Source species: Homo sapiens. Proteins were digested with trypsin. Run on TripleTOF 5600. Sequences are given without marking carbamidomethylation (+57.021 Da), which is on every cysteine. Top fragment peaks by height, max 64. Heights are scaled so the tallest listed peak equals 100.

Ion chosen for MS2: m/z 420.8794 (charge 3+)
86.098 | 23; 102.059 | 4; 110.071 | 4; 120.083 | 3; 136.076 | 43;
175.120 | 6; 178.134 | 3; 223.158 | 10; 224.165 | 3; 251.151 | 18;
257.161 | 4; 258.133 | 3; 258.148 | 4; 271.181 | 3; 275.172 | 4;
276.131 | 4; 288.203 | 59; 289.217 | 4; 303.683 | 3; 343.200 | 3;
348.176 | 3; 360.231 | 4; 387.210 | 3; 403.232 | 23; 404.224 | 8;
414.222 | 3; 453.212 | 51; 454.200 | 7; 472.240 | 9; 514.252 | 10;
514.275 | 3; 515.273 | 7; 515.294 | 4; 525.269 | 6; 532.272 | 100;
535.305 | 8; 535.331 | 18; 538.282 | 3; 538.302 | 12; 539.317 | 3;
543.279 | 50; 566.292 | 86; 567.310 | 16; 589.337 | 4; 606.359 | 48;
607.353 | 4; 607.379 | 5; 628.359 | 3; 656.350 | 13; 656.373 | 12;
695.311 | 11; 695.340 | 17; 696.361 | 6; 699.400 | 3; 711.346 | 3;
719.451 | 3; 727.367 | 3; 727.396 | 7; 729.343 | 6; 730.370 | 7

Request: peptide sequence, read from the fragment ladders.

Precursor: m/z 420.8794; charge: 3+; neutral mass: 1259.616 Da.

In the y series, reading runs from the C-terminus and begins at water plus a proton (19.018):
y1 175.120: +156.102 = R
y2 288.203: +113.083 = L/I
y3 403.232: +115.029 = D
y4 532.272: +129.040 = E
y5 695.340: +163.068 = Y
From the final y ion to the whole peptide (MH+): 565.28 = residues not identified by this step

With a proton (1.007) as the starting point, the b ladder from the N-terminus reads:
b2 251.151: +250.144 = tentatively H + L/I, order unknown
b4 453.212: +202.061 = tentatively A + M, or D + S, order unknown
b5 566.292: +113.080 = L/I

Partial sequence: {250.144}{202.061}LYEDLR. L is written for L/I.

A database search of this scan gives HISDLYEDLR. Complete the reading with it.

Gap 250.144 -> HI (250.143)
Gap 202.061 -> SD (202.059)
Whole peptide: calculated 1259.615 Da, measured 1259.616.

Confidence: secure
Explained peaks: 86.098 [imm L/I], 110.071 [imm H], 136.076 [imm Y], 175.120 [y1], 223.158 [a2], 251.151 [b2], 271.181 [y2-NH3], 288.203 [y2], 348.176 [y5^2+], 403.232 [y3], 453.212 [b4], 532.272 [y4], 538.302 [a5], 566.292 [b5], 695.340 [y5], 711.346 [b6-H2O]